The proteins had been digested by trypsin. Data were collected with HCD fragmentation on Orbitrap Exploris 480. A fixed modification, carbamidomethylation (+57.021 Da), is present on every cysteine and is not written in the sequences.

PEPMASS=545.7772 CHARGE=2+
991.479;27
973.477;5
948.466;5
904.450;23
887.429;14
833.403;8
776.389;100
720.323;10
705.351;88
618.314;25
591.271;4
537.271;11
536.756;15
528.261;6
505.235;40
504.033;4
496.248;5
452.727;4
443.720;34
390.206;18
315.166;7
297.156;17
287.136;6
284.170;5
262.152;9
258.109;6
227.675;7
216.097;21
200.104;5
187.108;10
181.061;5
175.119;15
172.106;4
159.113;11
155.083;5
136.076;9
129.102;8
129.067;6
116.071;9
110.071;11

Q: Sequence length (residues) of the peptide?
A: 10 residues long.

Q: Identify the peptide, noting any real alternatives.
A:
* VSQASIDQSR 99%

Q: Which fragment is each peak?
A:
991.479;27 y9
973.477;5 y9-H2O
948.466;5 ?
904.450;23 y8
887.429;14 y8-NH3
833.403;8 ?
776.389;100 y7
720.323;10 ?
705.351;88 y6
618.314;25 y5
591.271;4 ?
537.271;11 precursor-NH3 2+
536.756;15 ?
528.261;6 ?
505.235;40 y4
504.033;4 ?
496.248;5 y9 2+
452.727;4 y8 2+
443.720;34 y8-H2O 2+
390.206;18 y3
315.166;7 b3
297.156;17 b3-H2O
287.136;6 int(SQA)
284.170;5 ?
262.152;9 y2
258.109;6 ?
227.675;7 ?
216.097;21 int(SQ)
200.104;5 int(QA)
187.108;10 b2
181.061;5 ?
175.119;15 y1
172.106;4 int(QA-CO)
159.113;11 a2
155.083;5 ?
136.076;9 ?
129.102;8 ?
129.067;6 ?
116.071;9 ?
110.071;11 ?

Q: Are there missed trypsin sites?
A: No missed cleavages.

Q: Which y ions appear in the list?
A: y1, y2, y3, y4, y5, y6, y7, y8 and y9.

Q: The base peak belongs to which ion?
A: The ion y7 accounts for m/z 776.389: the last 7 residues (ASIDQSR), charge 1+.

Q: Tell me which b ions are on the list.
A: b2 and b3.